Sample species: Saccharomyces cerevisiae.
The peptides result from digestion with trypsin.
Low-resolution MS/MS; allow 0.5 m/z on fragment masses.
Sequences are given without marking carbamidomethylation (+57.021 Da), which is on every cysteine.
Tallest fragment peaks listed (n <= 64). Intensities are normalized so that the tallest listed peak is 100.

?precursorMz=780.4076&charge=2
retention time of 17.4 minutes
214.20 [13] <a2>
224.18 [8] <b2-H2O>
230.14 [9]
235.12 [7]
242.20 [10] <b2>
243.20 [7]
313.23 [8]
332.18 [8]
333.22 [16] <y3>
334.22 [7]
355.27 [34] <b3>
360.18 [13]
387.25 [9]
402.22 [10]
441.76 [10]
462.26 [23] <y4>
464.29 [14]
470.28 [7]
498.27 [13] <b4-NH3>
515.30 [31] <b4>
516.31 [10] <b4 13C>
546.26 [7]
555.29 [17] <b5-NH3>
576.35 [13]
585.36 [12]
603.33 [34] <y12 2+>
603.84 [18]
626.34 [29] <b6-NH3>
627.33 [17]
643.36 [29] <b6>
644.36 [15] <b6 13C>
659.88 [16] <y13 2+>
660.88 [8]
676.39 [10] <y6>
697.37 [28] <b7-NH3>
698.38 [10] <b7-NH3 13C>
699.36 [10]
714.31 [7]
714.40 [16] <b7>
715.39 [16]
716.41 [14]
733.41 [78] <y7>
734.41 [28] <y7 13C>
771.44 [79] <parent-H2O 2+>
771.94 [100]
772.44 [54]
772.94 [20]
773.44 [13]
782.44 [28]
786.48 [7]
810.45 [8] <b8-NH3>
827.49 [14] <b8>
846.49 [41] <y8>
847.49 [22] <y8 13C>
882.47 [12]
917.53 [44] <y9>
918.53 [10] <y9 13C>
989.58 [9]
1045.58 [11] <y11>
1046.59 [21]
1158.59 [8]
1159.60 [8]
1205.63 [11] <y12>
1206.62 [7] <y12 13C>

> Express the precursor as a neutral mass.
1558.801 Da, which is the difference m/z − 1.00728 multiplied by 2.

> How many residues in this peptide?
Length: 15 residues.

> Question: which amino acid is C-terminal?
K, lysine.

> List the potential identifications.
QLLCGAAIGTIEADK
Confidence: 99%

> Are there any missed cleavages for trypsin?
No.

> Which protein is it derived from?
Inosine-5'-monophosphate dehydrogenase 4 (IMD4, P50094), residues 248 to 262.

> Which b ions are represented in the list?
b2, b3, b4, b6, b7 and b8.

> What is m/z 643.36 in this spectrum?
What appears at m/z 643.36 is b6, namely the first 6 residues (QLLCGA), charge 1+.